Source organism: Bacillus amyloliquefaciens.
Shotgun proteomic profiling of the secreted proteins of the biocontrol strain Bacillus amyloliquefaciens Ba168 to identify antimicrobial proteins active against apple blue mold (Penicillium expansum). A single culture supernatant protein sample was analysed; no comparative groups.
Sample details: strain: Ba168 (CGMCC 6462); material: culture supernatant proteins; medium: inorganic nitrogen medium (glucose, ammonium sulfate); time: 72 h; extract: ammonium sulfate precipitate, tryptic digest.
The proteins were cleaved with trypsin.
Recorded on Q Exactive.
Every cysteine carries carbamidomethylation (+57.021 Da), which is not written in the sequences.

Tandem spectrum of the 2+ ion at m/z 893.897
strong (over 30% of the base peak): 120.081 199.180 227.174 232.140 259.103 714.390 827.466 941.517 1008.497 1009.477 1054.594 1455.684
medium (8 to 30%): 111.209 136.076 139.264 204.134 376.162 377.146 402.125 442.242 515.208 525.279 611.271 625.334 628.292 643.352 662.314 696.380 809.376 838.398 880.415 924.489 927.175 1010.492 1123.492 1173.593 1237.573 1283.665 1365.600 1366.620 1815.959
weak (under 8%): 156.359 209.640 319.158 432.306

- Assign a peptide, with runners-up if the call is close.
  SNGYELNEAFGNTADGK (confidence 0.99)

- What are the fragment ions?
  y2 at 204.134 | y3 at 319.158 | y7 at 662.314 | y8 at 809.376 | y9 at 880.415 | y10 at 1009.477 | y11 at 1123.492 | b3 at 259.103 | Imm-F at 120.081 | Imm-Y at 136.076

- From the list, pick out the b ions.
  b3.

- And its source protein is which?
  Peptidase M15 (BKP66_14765, A0AAP7N7C2), residues 196 to 212 (not unique: other genes encoding it, 1).

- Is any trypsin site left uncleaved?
  None.